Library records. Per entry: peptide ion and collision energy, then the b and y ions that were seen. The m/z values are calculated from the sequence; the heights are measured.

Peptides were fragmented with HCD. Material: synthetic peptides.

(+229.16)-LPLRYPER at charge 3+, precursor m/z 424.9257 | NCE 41
175.12,65 [y1]
201.11,4 [y3++]
304.16,6 [y2]
343.25,100 [b1]
355.25,32 [b4++]
360.69,1 [y5++]
401.21,36 [y3]
417.24,2 [y6++]
436.78,6 [b5++]
440.31,8 [b2]
465.76,17 [y7++]
549.83,3 [b7++]
553.39,13 [b3]
564.28,24 [y4]
930.52,2 [y7]

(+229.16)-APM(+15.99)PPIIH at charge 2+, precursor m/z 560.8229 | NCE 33
156.08,100 [y1]
269.16,34 [y2]
301.21,19 [b1]
398.26,2 [b2]
479.30,3 [y4]
545.30,60 [b3]
576.35,12 [y5]
820.44,4 [y7]
852.49,25 [b6]
965.57,22 [b7]

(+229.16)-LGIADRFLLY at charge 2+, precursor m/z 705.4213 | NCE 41
182.08,14 [y1]
295.17,13 [y2]
343.25,34 [b1]
400.28,38 [b2]
428.27,62 [b6++]
501.80,13 [b7++]
513.36,64 [b3]
558.34,25 [b8++]
584.40,51 [b4]
614.88,17 [b9++]
699.42,83 [b5]
711.42,100 [y5]
826.45,8 [y6]
855.52,5 [b6]
897.48,21 [y7]
1010.57,7 [y8]
1067.59,83 [y9]
1115.68,4 [b8]

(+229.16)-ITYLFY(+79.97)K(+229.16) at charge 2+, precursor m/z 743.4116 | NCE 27
343.25,100 [b1]
376.28,23 [y1]
440.23,3 [y4++]
444.30,51 [b2]
572.29,3 [y6++]
607.37,52 [b3]
619.31,24 [y2]
720.45,53 [b4]
766.37,60 [y3]
867.52,14 [b5]
879.46,49 [y4]
1042.52,27 [y5]
1110.55,8 [b6]
1143.57,62 [y6]

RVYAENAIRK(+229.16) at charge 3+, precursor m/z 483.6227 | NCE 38
376.28,67 [y1]
415.77,51 [y5++]
490.28,22 [b4]
515.81,15 [y7++]
537.30,14 [b9++]
597.35,42 [y8++]
619.32,38 [b5]
646.88,100 [y9++]
733.36,42 [b6]
804.40,28 [b7]

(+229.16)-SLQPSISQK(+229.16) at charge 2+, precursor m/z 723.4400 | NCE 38
317.20,51 [b1]
376.28,32 [y1]
430.29,59 [b2]
444.77,4 [y6++]
504.33,16 [y2]
558.34,100 [b3]
591.37,42 [y3]
655.40,2 [b4]
704.45,9 [y4]
742.43,12 [b5]
791.48,8 [y5]
855.51,9 [b6]
888.54,79 [y6]
942.55,4 [b7]
1016.59,7 [y7]
1070.60,4 [b8]
1129.68,5 [y8]